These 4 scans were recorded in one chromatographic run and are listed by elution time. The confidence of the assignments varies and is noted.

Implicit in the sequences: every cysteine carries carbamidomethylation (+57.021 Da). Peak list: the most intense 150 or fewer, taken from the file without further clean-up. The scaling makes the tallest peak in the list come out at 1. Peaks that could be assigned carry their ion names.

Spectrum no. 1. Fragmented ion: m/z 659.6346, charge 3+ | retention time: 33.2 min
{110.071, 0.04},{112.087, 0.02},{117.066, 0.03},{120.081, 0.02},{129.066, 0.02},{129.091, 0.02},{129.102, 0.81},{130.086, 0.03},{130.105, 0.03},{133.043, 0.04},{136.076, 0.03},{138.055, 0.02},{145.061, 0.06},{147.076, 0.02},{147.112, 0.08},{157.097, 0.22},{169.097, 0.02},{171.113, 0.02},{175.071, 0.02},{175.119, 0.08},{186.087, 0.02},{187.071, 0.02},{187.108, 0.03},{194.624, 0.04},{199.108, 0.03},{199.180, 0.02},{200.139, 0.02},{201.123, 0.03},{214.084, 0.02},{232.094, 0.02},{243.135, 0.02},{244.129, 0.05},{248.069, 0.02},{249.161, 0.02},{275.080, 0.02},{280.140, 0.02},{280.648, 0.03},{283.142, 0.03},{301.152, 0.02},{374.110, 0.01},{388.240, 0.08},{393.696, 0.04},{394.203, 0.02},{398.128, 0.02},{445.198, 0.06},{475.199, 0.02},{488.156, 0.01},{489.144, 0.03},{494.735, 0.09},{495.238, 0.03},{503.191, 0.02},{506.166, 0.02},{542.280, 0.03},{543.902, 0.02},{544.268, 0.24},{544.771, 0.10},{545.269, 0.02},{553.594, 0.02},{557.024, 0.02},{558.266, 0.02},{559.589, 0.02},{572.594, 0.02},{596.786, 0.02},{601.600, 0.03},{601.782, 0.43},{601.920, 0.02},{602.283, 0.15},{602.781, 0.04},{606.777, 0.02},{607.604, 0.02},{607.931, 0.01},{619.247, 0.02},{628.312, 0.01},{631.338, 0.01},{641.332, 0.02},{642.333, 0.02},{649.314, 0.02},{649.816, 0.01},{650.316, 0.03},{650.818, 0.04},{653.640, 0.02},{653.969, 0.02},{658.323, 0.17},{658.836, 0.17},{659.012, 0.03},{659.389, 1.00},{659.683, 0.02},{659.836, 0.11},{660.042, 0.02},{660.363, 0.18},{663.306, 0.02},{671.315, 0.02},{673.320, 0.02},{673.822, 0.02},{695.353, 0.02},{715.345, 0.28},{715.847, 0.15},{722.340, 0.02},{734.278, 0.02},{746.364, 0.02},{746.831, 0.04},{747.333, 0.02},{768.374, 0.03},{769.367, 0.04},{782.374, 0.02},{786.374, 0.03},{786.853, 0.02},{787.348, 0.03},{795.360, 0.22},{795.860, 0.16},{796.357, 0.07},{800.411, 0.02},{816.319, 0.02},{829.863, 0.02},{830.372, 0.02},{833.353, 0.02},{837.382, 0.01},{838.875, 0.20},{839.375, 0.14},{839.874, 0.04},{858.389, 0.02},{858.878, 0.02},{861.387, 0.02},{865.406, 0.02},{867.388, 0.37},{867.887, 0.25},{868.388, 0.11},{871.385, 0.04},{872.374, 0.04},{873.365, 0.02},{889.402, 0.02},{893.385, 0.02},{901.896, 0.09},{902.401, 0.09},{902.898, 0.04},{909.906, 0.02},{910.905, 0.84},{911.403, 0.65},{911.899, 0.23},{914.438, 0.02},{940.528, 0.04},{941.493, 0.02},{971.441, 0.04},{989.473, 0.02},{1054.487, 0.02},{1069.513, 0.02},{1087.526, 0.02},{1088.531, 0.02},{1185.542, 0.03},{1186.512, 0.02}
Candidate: none found
Observed mass: 1975.882 Da

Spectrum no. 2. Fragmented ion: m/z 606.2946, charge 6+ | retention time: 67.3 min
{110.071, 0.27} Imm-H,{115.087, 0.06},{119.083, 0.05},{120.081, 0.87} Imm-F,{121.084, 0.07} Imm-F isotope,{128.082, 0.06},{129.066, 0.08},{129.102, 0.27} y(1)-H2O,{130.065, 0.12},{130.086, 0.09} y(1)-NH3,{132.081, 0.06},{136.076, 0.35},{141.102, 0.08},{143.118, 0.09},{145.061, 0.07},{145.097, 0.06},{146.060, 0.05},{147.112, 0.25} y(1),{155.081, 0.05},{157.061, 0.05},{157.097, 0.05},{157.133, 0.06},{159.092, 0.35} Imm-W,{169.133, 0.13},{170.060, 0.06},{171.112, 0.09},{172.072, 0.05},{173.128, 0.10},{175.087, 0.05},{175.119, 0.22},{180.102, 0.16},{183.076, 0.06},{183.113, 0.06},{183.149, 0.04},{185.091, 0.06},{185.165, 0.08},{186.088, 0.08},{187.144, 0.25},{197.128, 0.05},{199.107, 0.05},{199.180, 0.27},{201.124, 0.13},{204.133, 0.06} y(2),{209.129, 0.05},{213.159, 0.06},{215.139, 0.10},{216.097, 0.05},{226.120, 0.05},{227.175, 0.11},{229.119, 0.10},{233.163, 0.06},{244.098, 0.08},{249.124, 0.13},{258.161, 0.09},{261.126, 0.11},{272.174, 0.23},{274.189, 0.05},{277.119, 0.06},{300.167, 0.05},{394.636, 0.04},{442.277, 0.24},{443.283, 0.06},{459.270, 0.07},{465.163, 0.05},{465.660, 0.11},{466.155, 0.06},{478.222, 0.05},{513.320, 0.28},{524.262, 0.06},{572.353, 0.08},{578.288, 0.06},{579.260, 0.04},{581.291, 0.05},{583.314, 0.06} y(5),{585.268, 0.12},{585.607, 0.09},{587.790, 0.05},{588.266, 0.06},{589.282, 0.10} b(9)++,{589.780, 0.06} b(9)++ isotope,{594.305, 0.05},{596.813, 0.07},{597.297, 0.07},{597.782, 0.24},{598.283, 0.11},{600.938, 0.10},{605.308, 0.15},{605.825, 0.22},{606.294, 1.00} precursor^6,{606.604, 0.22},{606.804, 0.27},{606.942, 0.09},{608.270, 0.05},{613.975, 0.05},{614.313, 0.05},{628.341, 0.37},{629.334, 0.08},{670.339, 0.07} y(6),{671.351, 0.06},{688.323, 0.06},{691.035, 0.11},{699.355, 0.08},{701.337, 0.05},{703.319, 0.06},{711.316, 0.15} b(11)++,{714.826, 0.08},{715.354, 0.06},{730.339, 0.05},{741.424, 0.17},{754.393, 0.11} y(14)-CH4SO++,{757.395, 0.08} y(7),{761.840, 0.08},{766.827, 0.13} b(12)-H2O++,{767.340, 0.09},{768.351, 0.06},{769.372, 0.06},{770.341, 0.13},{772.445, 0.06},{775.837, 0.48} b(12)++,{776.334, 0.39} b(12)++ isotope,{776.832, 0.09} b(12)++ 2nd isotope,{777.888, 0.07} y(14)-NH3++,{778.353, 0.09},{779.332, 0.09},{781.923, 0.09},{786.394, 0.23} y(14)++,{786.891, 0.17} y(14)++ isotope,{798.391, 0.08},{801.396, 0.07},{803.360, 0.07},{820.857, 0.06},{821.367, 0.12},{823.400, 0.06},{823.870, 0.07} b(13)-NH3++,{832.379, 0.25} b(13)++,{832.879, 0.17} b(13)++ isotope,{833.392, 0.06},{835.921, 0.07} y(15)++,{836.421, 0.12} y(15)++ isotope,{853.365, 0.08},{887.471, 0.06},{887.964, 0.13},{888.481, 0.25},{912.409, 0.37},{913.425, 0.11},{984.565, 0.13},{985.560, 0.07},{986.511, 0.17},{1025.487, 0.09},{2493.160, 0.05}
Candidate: EQHQFHRDVEDEILWVTERLPM[Oxidation]ASSLEHGK
Probability correct: 90%
Theoretical neutral mass: 3631.7478 Da
Matched intensity: 34%
Cleavages seen: 11 of 29
Observed mass: 3631.724 Da

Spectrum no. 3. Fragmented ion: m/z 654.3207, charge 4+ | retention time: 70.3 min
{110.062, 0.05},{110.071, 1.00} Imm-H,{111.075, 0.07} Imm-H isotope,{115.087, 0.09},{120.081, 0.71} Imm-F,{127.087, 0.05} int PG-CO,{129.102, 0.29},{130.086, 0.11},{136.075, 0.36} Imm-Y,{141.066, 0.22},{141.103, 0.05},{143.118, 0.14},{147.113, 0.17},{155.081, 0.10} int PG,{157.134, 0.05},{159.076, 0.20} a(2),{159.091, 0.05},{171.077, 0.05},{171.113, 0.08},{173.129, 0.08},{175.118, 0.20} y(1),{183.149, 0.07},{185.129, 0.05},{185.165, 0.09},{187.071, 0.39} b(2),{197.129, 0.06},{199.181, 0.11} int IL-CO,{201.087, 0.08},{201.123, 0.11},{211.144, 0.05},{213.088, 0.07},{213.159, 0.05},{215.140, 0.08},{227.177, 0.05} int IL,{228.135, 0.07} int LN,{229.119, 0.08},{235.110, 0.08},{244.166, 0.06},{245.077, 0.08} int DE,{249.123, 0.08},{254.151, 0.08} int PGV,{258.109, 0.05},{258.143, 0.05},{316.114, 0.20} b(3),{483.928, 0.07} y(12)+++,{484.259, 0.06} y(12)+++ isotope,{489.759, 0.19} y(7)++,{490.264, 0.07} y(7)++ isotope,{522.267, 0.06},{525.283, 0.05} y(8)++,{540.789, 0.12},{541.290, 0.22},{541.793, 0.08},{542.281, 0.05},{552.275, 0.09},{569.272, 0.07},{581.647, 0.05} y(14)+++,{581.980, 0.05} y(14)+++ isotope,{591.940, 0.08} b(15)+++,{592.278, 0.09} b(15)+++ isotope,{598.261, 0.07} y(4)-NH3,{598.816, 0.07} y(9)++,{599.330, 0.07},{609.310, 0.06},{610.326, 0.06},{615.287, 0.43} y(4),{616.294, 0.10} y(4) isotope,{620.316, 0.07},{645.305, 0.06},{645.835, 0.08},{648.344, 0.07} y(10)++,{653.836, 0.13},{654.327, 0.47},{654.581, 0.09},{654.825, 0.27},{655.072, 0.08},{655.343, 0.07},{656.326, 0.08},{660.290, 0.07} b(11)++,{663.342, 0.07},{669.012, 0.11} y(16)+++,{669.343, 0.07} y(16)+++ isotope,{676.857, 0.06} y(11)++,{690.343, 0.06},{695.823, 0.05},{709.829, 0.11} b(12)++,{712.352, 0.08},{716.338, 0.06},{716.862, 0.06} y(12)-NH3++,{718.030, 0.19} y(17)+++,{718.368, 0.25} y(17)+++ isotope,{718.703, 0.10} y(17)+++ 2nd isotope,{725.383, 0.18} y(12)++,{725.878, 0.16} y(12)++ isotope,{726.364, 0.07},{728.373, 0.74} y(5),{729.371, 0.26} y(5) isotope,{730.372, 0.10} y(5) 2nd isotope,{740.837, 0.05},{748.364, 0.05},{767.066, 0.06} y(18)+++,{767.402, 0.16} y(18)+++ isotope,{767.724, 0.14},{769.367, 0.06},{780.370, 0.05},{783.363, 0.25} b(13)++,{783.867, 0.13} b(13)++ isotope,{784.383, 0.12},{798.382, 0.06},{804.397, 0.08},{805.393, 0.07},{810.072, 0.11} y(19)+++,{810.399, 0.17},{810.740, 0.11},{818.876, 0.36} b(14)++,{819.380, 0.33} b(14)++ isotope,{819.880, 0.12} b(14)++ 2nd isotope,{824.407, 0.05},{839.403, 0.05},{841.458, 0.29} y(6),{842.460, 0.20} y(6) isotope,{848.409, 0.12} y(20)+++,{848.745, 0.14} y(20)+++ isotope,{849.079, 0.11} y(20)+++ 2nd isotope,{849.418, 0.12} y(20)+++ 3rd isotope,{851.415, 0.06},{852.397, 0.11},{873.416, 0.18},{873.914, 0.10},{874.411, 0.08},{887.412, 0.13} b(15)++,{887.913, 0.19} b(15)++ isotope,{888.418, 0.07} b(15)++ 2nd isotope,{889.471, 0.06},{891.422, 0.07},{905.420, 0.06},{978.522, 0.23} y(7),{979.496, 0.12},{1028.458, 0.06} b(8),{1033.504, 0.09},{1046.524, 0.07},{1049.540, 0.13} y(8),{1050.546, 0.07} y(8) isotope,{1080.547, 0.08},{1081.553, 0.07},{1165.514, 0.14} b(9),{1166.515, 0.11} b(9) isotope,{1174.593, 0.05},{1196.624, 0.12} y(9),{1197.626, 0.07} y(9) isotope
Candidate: ADEFFFDRHPGVFAHILNYYR
Probability correct: 99%
Theoretical neutral mass: 2613.2553 Da
Matched intensity: 61%
Cleavages seen: 17 of 20
Observed mass: 2613.254 Da

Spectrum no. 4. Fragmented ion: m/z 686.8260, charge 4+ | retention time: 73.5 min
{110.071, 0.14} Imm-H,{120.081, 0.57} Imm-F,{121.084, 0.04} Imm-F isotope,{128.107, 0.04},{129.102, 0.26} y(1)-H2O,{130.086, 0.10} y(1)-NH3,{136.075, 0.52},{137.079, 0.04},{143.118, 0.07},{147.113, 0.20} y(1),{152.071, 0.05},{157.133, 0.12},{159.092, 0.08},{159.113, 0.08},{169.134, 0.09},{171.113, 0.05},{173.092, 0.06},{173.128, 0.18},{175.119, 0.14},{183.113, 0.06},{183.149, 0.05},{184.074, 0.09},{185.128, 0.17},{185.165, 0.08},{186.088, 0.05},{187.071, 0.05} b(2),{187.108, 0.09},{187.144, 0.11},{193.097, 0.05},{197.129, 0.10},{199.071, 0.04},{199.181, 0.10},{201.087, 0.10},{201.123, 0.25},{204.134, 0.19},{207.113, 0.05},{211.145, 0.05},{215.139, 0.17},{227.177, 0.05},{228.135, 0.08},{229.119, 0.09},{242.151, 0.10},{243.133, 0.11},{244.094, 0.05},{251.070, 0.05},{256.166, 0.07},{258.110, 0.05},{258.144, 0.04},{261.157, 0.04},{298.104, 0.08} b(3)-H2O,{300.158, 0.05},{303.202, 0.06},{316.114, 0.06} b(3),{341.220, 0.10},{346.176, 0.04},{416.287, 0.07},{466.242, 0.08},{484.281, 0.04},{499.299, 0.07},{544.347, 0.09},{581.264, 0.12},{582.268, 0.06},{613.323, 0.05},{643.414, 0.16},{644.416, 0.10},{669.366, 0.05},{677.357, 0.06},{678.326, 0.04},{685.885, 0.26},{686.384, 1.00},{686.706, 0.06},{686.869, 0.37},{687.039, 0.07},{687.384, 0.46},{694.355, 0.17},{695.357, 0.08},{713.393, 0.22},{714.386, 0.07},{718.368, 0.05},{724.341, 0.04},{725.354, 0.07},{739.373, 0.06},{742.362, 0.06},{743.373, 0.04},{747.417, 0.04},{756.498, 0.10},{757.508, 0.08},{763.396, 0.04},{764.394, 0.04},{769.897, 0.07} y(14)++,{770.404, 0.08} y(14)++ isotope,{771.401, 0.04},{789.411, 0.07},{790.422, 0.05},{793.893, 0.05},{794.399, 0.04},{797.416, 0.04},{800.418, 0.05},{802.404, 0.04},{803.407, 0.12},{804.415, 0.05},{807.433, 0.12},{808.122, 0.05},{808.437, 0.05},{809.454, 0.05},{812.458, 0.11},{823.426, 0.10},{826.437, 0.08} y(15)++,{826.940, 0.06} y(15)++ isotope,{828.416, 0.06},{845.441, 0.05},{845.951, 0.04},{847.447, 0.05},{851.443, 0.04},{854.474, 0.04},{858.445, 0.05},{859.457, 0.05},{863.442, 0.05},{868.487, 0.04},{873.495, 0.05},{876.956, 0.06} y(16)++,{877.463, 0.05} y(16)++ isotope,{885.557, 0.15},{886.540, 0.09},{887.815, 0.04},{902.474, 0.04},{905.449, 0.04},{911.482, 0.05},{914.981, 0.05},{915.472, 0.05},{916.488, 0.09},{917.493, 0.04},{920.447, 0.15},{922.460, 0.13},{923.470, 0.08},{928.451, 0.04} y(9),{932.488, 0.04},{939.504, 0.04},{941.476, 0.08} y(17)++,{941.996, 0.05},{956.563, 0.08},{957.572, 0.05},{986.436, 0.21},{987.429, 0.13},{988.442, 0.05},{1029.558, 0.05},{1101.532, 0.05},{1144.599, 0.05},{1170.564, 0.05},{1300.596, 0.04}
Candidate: [Acetyl]-GSELESAM[Oxidation]ETLINVFHAHSGKEGDK
Probability correct: 90%
Theoretical neutral mass: 2743.2759 Da
Matched intensity: 14%
Cleavages seen: 8 of 24
Observed mass: 2743.275 Da

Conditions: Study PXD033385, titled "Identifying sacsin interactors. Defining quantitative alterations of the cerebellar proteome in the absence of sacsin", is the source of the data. Organisms in this study: Homo sapiens and Mus musculus. Conditions of this sample: strain: C57BL/6; material: cerebellum; genotype: Sacs knockout; extract: whole tissue lysate (8 M urea); method: Orbitrap Exploris 480. The sample was digested using trypsin. Fragmented using HCD.